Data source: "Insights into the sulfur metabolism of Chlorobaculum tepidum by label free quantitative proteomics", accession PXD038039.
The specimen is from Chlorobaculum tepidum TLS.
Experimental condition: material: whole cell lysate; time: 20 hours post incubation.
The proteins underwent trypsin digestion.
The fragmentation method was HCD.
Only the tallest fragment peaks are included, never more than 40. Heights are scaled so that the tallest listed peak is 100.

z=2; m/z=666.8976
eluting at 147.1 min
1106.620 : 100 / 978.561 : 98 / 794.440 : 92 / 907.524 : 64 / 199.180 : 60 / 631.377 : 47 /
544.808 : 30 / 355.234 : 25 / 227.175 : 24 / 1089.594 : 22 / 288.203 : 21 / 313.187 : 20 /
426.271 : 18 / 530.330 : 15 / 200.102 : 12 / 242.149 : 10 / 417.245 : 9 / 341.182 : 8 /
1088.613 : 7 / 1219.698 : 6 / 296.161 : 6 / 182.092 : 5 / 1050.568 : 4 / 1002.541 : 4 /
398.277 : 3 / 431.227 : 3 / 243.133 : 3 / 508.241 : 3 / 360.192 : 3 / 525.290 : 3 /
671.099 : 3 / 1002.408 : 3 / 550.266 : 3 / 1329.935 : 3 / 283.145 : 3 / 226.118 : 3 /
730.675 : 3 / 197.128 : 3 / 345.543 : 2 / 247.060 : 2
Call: IIQALYTLELR
Confidence: 0.99
Next best: none in contention
PTMs: none
Chemical formula: C62H105N15O17
Calculated monoisotopic mass: 1331.7813 Da
Precursor error: -0.5 ppm
Intensity explained: 91%
Cleavages seen: 9 of 10
Protein: Transcription antitermination protein NusB (nusB, Q8KBS4)
Residues: 12-22
Organism: Chlorobaculum tepidum
Observed mass: 1331.781 Da
Matched peaks:
1106.620,y9
978.561,y8
794.440,y6
907.524,y7
199.180,a2
631.377,y5
544.808,y9-H2O 2+
355.234,b3
227.175,b2
1089.594,y9-NH3
288.203,y2
313.187,internal IQA
426.271,b4
530.330,y4
200.102,internal QA
242.149,internal IQ
417.245,y3
1088.613,y9-H2O
1219.698,y10
398.277,a4
243.133,internal LE